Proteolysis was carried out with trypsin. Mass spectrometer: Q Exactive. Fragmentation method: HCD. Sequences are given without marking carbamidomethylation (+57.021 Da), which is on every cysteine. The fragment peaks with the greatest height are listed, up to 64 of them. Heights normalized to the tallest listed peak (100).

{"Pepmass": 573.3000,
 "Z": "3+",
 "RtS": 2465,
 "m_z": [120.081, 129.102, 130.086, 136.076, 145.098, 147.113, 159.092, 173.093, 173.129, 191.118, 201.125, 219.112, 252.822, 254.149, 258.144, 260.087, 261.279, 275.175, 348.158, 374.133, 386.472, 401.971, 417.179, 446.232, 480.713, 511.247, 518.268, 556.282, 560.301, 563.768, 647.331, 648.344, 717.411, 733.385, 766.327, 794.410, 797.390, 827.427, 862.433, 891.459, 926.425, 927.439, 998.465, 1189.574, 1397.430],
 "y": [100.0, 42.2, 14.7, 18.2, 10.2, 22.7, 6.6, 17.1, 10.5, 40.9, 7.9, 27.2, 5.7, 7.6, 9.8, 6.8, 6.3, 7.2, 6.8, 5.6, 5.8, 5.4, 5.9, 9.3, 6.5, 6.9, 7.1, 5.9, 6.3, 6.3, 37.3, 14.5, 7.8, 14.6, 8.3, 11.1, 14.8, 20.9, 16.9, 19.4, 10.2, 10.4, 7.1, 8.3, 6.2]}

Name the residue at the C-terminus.
It is lysine (K).

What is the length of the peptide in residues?
The peptide is 16 residues long.

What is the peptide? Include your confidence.
ATVEKPSNPFSGDLQK
P(correct): 99%
Other candidates: n/a

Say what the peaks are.
120.081 (immonium F), 129.102 (y1-H2O), 647.331 (y6), 147.113 (y1), 827.427 (b8), 891.459 (y8), 173.093 (b2), 130.086 (y1-NH3), 794.410 (y7), 173.129 (internal TV-CO), 145.098 (a2), 258.144 (y2-NH3), 446.232 (y8(2+)), 1189.574 (y11), 201.125 (internal TV), 254.149 (b3-H2O), 275.175 (y2), 260.087 (internal SGD), 560.301 (y5)

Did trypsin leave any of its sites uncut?
None were missed.